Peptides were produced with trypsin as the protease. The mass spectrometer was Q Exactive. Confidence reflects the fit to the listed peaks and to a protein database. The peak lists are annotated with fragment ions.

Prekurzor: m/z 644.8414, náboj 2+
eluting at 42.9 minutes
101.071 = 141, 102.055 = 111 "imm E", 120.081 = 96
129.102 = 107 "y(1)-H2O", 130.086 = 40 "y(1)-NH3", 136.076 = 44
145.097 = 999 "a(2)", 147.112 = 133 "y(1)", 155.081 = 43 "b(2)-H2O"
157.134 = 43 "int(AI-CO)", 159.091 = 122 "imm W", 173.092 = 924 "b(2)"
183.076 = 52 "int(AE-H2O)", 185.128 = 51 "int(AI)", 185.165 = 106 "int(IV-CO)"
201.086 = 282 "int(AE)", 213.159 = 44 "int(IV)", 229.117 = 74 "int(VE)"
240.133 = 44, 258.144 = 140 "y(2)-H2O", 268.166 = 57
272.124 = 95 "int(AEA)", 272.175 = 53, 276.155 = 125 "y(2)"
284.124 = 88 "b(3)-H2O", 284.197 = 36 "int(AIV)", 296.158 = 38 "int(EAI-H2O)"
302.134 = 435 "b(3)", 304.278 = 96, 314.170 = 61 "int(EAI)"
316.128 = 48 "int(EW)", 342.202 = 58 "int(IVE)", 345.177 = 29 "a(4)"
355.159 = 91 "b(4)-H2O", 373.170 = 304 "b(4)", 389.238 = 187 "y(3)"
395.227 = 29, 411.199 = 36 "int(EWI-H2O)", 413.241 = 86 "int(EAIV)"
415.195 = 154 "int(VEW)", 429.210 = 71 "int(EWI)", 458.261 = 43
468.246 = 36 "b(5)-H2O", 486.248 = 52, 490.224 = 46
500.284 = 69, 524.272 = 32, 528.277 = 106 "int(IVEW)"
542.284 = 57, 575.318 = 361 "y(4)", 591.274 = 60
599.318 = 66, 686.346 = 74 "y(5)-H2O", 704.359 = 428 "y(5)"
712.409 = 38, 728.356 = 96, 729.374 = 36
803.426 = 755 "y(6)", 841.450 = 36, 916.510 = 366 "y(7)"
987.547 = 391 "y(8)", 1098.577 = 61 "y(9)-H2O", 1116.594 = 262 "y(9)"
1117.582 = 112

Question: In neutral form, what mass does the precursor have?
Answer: 1287.668 Da, where the mass equals 2 times (m/z − 1.00728).

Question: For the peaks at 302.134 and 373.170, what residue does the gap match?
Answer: That is a gap of 71.036, so it matches alanine (A) (residue mass 71.037).

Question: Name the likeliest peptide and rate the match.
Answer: TAEAIVEWIEK
Confidence: 0.99

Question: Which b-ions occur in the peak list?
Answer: b2, b3 and b4.